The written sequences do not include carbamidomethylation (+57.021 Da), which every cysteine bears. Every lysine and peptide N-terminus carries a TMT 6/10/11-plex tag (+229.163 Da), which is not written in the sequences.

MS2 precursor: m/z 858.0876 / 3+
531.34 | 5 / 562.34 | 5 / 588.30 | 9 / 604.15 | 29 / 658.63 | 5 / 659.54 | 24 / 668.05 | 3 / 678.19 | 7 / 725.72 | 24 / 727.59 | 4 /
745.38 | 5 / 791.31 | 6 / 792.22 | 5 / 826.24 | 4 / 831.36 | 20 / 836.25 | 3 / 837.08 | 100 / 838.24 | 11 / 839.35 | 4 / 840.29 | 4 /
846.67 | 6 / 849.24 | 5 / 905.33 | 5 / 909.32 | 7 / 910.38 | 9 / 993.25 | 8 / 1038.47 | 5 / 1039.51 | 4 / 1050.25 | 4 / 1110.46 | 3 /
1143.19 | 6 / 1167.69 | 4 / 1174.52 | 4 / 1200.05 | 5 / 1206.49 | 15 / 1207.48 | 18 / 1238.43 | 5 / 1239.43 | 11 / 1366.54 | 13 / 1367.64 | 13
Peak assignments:
531.34 b3
588.30 y4
604.15 y10++
678.19 b4
725.72 y12++
791.31 b5
905.33 b6
909.32 y7
993.25 b15++
1038.47 y8
1039.51 y8 iso1
1143.19 b17++
1206.49 y10
1238.43 b8
1366.54 b9
1367.64 b9 iso1
Ranked matches:
#1 ETAM(ox)INW(diox)DQPAEAIHNWIR (90%)
Modifications: oxidation on M4 and dioxidation on W7 | Molecular formula: C110[13C]4H171N30[15N]O35S | Monoisotopic mass: 2571.2379 Da | Mass error: +1.2 ppm | Bond coverage: 11 of 18 | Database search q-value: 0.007 | Taxon: Mus musculus | Precursor neutral mass: 2571.241 Da | Residues the ladder does not order: E1-A3, P10-A11, A13-H15, N16-W17, I18-R19

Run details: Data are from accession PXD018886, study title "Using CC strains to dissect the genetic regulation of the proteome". Sample species: Mus musculus. The digesting enzyme was trypsin. MS instrument: Orbitrap Fusion Lumos | fragmentation: CID. Fragment tolerance: 0.5 m/z.